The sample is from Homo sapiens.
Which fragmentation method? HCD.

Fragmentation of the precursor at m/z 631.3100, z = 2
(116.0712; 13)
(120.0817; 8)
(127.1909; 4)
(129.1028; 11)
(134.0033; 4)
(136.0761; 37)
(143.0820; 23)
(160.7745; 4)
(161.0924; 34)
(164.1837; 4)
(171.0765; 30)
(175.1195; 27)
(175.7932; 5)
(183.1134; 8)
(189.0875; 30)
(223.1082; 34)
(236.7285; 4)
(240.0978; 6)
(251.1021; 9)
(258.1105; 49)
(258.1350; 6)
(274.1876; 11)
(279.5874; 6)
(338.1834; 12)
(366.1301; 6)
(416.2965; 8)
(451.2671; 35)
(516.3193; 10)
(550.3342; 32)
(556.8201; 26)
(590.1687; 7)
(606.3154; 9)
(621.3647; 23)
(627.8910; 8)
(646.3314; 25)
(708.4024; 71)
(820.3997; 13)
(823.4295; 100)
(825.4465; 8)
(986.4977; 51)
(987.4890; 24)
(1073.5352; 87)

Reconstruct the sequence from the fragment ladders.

Precursor m/z = 631.3100, charge = 2+, neutral mass = 1260.605 Da.

y ions in order from the C-terminus, measured from water plus a proton (19.018):
y1 175.1195: +156.1017 = R
y2 338.1834: +163.0639 = Y
y3 451.2671: +113.0837 = L/I
y4 550.3342: +99.0671 = V
y5 621.3647: +71.0305 = A
y6 708.4024: +87.0377 = S
y7 823.4295: +115.0271 = D
y8 986.4977: +163.0682 = Y
y9 1073.5352: +87.0375 = S
Whole peptide (MH+) minus the last y ion: 188.08 = possibly G + M, or S + T (order not shown)

Putting the steps together: <gap 188.08>SYDSAVLYR. This is not a full sequence. Leu and Ile weigh the same, so both are written L.

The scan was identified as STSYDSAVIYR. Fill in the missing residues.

- ST: calculated 188.080, observed 188.08
Total: 1260.599 Da calculated, 1260.605 Da from the precursor.

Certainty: confident, 99%
Peaks accounted for: 175.1195 -> y1, 338.1834 -> y2, 451.2671 -> y3, 550.3342 -> y4, 621.3647 -> y5, 708.4024 -> y6, 823.4295 -> y7, 986.4977 -> y8, 1073.5352 -> y9, 189.0875 -> b2, 171.0765 -> b2-18, 258.1105 -> b3-18, 161.0924 -> a2, 223.1082 -> SY-28 internal, 251.1021 -> SY internal, 366.1301 -> SYD internal, 136.0761 -> immonium Y